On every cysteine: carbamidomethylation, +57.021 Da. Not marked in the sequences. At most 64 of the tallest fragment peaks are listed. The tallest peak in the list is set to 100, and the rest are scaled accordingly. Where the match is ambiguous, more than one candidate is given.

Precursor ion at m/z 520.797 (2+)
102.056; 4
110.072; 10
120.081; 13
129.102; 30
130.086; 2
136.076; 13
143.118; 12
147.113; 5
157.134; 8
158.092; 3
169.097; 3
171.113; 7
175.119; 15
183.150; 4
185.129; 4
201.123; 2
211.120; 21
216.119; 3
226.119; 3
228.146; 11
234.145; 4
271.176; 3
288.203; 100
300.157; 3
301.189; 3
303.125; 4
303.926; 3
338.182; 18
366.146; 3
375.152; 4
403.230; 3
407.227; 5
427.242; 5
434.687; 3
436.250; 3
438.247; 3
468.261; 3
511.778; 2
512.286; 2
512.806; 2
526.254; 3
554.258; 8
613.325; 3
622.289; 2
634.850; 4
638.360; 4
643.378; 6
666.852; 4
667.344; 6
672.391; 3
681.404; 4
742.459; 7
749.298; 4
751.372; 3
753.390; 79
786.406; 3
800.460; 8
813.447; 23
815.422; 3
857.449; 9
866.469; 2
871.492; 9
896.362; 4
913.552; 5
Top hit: ARPALEDLR 95%
Modifications: none
Monoisotopic mass: 1039.5774 Da
Bonds covered: 4 of 8
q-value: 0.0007
Source protein: Apolipoprotein A-I (Apoa1, Q00623)
Precursor neutral mass: 1039.579 Da
Order not fixed by the main ion series: A1-R2, P3-E6
Fragment assignments:
175.119	y1
288.203	y2
403.230	y3
813.447	y7
407.227	y7^2
228.146	b2
638.360	b6
753.390	b7
866.469	b8
158.092	y1-17
271.176	y2-17
211.120	b2-17
512.286	parent-17^2
157.134	AL-28 internal
169.097	PA internal
185.129	AL internal
526.254	PALED internal
102.056	imm E
Likely interfering peptide: HSHQDSGFITDYR/3 at m/z 521.57, with y2 338.182, y4 554.258, y5 667.344, b7 749.298, b8 896.362

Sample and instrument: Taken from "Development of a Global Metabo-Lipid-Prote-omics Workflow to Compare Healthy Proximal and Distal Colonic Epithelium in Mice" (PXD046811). Derived from Mus musculus. Sample details: genotype: wild type; health: healthy. Proteins were proteolysed with trypsin. Mass spectrometer: Q Exactive HF-X. Fragmentation method: HCD.